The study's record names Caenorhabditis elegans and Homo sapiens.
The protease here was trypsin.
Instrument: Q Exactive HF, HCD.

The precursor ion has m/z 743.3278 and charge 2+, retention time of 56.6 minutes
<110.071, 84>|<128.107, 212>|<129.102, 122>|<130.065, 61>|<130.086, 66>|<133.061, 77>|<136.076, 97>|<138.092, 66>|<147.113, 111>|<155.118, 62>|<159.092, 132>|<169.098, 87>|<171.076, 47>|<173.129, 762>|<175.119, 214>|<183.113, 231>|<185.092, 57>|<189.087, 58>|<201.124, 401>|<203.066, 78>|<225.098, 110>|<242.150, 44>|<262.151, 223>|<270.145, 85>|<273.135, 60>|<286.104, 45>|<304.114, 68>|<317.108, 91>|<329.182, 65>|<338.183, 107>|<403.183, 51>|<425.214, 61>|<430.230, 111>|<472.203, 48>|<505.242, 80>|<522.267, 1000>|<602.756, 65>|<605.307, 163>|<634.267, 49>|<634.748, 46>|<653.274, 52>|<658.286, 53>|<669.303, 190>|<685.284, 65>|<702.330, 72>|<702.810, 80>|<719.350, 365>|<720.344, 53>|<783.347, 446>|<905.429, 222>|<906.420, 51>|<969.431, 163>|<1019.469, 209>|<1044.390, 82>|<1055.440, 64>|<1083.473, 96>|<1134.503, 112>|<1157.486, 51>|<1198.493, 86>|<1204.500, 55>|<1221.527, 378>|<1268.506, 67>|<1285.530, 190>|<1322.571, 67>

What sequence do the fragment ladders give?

The neutral mass calculated from the precursor m/z 743.3278 and charge 2+ is 1484.641 Da.

y ions: C-terminus first, starting mass water plus a proton (19.018):
y1 175.119: +156.101 = R
y2 262.151: +87.032 = S
y3 425.214: +163.063 = Y
y4 522.267: +97.053 = P
y5 669.303: +147.036 = M(+15.99)
y6 783.347: +114.044 = N
y7 969.431: +186.084 = W
y8 1083.473: +114.042 = N
y9 1198.493: +115.020 = D
y10 1285.530: +87.037 = S
Last y -> MH+ (whole peptide): 200.12 = possibly L/I + S, or T + V (order not shown)

From the N-terminus, the b series, with one proton (1.007) as its origin:
b2 201.124: +200.117 = possibly L/I + S, or T + V (order not shown)
b4 403.183: +202.059 = possibly A + M, or D + S (order not shown)

Combined: [200.117]SDNWNM(ox)PYSR. These steps give only the mass of each gap.

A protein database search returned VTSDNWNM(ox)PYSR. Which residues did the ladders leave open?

200.117 Da is VT, whose residues add up to 200.116.
The whole peptide comes to 1484.635 Da, against 1484.641 measured.

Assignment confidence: very strong, 99%
Assigned peaks: y1 at 175.12; y2 at 262.15; y3 at 425.21; y4 at 522.27; y5 at 669.30; y6 at 783.35; y7 at 969.43; y8 at 1083.47; y9 at 1198.49; y10 at 1285.53; b2 at 201.12; b4 at 403.18; y4-NH3 at 505.24; y5-CH4SO at 605.31; y6-CH4SO at 719.35; y7-CH4SO at 905.43; y8-CH4SO at 1019.47; y9-CH4SO at 1134.50; y10-CH4SO at 1221.53; y10-NH3 at 1268.51; y10-H2O²⁺ at 634.27; y11-CH4SO at 1322.57; b2-H2O at 183.11; b3-H2O at 270.15; a2 at 173.13; internal TS-H2O at 171.08; internal TS at 189.09; internal SD at 203.07; internal TSD-H2O at 286.10; internal TSD at 304.11; internal SDN at 317.11; immonium Y at 136.08; immonium W at 159.09